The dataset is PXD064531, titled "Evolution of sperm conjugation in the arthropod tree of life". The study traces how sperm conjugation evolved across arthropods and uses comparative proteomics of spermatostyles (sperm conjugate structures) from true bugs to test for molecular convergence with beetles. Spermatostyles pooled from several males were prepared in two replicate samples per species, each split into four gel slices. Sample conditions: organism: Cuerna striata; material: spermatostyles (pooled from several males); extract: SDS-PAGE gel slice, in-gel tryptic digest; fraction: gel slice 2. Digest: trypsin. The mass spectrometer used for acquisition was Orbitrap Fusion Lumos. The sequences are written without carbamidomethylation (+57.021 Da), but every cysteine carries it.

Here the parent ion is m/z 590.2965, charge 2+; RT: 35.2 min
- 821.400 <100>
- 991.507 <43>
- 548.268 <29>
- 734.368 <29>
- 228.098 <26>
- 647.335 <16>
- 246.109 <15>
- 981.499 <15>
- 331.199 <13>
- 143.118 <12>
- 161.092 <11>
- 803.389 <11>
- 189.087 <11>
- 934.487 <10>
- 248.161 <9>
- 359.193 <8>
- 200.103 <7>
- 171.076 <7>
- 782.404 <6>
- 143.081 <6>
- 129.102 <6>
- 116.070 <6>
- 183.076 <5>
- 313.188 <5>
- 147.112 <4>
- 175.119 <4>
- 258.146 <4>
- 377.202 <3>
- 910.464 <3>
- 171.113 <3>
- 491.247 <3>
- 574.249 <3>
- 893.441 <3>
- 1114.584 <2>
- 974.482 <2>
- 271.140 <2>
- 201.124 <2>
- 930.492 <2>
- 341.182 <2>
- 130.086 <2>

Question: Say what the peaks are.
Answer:
| m/z | ion |
|---|---|
| 129.102 | y1-H2O |
| 130.086 | y1-NH3 |
| 143.118 | int GI-CO |
| 147.112 | y1 |
| 161.092 | a2 |
| 171.076 | b2-H2O |
| 171.113 | int GI |
| 189.087 | b2 |
| 201.124 | int IS |
| 228.098 | b3-H2O |
| 246.109 | b3 |
| 248.161 | y2 |
| 258.146 | int GIS |
| 331.199 | a4 |
| 341.182 | b4-H2O |
| 359.193 | b4 |
| 377.202 | y3 |
| 491.247 | y4 |
| 548.268 | y5 |
| 647.335 | y6 |
| 734.368 | y7 |
| 803.389 | b9 |
| 821.400 | y8 |
| 934.487 | y9 |
| 974.482 | y10-NH3 |
| 991.507 | y10 |

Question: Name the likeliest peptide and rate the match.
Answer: {"STGISSVGNETK": "99%"}
Probably co-isolated: AQAQSNFSTVK/2 at m/z 590.80, with b2 200.103, b3 271.140, y7 782.404, y8 910.464, y9 981.499